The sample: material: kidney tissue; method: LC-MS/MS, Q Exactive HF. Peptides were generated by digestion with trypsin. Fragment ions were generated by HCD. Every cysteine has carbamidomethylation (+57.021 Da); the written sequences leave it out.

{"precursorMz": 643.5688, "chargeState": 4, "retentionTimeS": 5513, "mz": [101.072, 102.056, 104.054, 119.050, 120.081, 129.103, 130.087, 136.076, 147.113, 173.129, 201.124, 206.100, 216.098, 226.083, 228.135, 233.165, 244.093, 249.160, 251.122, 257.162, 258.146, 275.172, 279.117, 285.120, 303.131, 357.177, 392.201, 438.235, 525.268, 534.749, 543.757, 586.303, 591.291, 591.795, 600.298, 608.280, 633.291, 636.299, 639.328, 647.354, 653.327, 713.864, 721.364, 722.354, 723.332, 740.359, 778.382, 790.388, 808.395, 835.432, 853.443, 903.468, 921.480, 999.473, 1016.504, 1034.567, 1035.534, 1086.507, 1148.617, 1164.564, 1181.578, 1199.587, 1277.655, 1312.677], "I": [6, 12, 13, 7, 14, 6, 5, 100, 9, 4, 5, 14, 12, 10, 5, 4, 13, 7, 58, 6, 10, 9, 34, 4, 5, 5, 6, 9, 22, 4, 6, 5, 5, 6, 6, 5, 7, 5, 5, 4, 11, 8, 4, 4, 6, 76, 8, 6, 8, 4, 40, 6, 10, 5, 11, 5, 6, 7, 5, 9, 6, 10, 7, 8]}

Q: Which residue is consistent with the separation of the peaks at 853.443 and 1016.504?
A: The residue matching the gap of 163.061 is tyrosine (Y), residue mass 163.063.

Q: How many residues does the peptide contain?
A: 22 residues.

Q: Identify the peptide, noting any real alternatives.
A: MFLGDNAHLSIINEYLSQSYQK
P(correct): 0.99

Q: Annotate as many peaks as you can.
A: y1 (147.113); y2 (275.172); y3 (438.235); y4 (525.268); y5 (653.327); y6 (740.359); y7 (853.443); y8 (1016.504); b2 (279.117); b3 (392.201); b9 (999.473); b10 (1086.507); b10^2 (543.757); b11 (1199.587); b11^2 (600.298); b12 (1312.677); b13^2 (713.864); b14^2 (778.382); y1-H2O (129.103); y1-NH3 (130.087); y2-H2O (257.162); y2-NH3 (258.146); y5-NH3 (636.299); y6-H2O (722.354); y6-NH3 (723.332); y7-H2O (835.432); b10-H2O^2 (534.749); b11-H2O (1181.578); b11-H2O^2 (591.291); a2 (251.122); int(LS-CO) (173.129); int(LS) (201.124); int(SQ) (216.098); int(NE-H2O) (226.083); int(IN) (228.135); int(NE) (244.093); int(SQS-H2O) (285.120); int(SQS) (303.131); int(INE) (357.177); Imm-Q (101.072); Imm-E (102.056); Imm-M (104.054); Imm-F (120.081); Imm-Y (136.076); b11-H2O^2 13C (591.795)

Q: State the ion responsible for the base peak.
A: m/z 136.076 = Imm-Y; the immonium ion of tyrosine.

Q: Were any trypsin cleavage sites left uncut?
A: None.